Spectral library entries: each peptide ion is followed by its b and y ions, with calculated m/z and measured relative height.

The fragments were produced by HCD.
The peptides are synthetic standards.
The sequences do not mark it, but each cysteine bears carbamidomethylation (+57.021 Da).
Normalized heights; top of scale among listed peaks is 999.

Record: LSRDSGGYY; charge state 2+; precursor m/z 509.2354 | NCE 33
	182.081/669 [y1]
	308.656/10 [b6^2]
	337.167/10 [b7^2]
	345.145/90 [y2]
	472.251/150 [b4]
	559.283/30 [b5]
	616.305/90 [b6]
	673.326/999 [b7]
	836.390/529 [b8]

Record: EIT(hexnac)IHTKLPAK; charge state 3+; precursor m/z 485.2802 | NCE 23
	147.113/210 [y1]
	218.150/50 [y2]
	243.134/260 [b2]
	315.203/729 [y3]
	397.748/310 [y7^2]
	428.287/140 [y4]
	454.290/200 [y8^2]
	606.353/999 [y9^2]
	657.429/350 [y6]
	794.488/420 [y7]
	907.572/50 [y8]

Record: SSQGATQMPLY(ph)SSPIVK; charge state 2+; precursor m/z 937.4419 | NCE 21
	147.113/30 [y1]
	431.188/90 [b5]
	456.318/100 [y4]
	532.236/40 [b6]
	660.295/150 [b7]
	786.381/100 [y14^2]
	791.335/430 [b8]
	850.410/170 [y15^2]
	873.412/50 [y7]
	1001.472/30 [b10]
	1083.549/999 [y9]
	1214.589/390 [y10]
	1418.566/40 [b13]
	1443.695/200 [y12]
	1571.754/30 [y14]

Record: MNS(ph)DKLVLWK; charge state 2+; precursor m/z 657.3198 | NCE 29
	147.113/679 [y1]
	246.091/250 [b2]
	333.192/999 [y2]
	413.089/100 [b3]
	446.276/549 [y3]
	528.116/70 [b4]
	534.778/130 [y8^2]
	545.345/260 [y4]
	591.800/180 [y9^2]
	656.211/110 [b5]
	658.429/290 [y5]
	769.295/160 [b6]
	786.524/150 [y6]
	868.363/200 [b7]
	901.551/290 [y7]
	981.448/380 [b8]
	1068.549/130 [y8]
	1167.527/80 [b9]
	1182.592/50 [y9]

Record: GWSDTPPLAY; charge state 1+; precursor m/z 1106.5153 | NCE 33
	244.108/40 [b2]
	253.118/20 [y2]
	463.255/140 [y4]
	547.215/20 [b5]
	560.308/999 [y5]
	925.441/10 [b9]